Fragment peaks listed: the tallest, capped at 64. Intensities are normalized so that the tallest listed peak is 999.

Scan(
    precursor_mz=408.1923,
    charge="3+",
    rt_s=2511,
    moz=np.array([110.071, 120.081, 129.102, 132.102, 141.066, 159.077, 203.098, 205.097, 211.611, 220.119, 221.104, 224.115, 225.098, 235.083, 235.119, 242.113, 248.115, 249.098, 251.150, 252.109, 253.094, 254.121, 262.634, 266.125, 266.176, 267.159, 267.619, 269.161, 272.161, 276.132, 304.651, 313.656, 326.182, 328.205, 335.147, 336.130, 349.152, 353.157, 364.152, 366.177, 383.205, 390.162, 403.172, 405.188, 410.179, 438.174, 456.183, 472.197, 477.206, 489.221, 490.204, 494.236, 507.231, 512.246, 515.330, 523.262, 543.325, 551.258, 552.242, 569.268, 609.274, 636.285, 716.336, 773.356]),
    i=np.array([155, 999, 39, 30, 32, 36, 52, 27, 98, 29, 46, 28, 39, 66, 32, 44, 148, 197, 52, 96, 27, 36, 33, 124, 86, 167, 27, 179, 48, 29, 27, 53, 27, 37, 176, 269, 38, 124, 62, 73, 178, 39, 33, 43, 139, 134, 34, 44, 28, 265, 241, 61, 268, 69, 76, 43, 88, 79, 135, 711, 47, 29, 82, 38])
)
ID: QHSPGFGENHL
Certainty: almost certain
Other candidates: none close
Molecular formula: C53H75N17O17
Precursor error: +1.9 ppm
Backbone bonds with an ion: 9 of 10
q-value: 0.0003
Precursor neutral mass: 1221.555 Da
Labelled peaks: immonium H 110.071; immonium F 120.081; y1 132.102; internal GF 205.097; internal NH-CO 224.115; internal HS 225.098; internal SPG 242.113; b2-H2O 248.115; b2-NH3 249.098; y2-H2O 251.150; internal NH 252.109; b5^2 254.121; b2 266.125; y2 269.161; y5-H2O^2 276.132; b3-H2O 335.147; b3-NH3 336.130; b3 353.157; y3-NH3 366.177; y3 383.205; internal GENH 438.174; b5-H2O 489.221; b5-NH3 490.204; y4-H2O 494.236; b5 507.231; y4 512.246; y5-H2O 551.258; y5-NH3 552.242; y5 569.268; b6-H2O 636.285; y6 716.336; y7 773.356

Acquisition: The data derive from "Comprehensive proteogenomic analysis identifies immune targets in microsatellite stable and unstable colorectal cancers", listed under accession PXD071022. Source organism: Homo sapiens. Recorded for this sample: material: primary tumor tissue (colon); clinical group: colorectal adenocarcinoma; extract: HLA class I peptides (W6/32 immunoprecipitation). Digestion enzyme: none used. MS instrument: Orbitrap Ascend.